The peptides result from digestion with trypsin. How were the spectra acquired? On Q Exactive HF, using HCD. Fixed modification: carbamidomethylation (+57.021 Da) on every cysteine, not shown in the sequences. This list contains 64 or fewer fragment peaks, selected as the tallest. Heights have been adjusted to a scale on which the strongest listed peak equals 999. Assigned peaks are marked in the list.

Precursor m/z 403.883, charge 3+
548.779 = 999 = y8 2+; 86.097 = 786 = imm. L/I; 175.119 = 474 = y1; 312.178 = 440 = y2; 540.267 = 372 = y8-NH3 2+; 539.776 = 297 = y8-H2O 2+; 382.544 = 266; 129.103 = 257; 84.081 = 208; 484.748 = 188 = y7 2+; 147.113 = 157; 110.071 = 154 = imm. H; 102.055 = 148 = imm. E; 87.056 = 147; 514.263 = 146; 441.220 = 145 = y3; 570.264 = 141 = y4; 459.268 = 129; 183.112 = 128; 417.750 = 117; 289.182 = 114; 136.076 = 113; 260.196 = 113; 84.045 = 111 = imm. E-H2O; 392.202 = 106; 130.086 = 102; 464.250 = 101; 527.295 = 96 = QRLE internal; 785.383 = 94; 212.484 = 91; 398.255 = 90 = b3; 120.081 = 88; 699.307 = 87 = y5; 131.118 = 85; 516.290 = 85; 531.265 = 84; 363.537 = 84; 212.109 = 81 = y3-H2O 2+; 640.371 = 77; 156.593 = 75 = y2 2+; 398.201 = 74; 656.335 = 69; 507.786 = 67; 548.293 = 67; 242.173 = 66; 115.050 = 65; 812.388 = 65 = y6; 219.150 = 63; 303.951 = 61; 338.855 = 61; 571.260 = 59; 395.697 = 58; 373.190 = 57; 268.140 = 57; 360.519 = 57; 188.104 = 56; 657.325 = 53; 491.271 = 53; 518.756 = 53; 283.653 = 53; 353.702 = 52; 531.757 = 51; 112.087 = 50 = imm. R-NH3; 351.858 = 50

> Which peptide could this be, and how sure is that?
LQRLEEEHR
Certainty: 99%

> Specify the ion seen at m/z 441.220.
The annotation at m/z 441.220 is y3, which stands for the last 3 residues (EHR), charge 1+.

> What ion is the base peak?
That peak, m/z 548.779, is y8 2+: the last 8 residues (QRLEEEHR), charge 2+.

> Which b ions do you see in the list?
b3.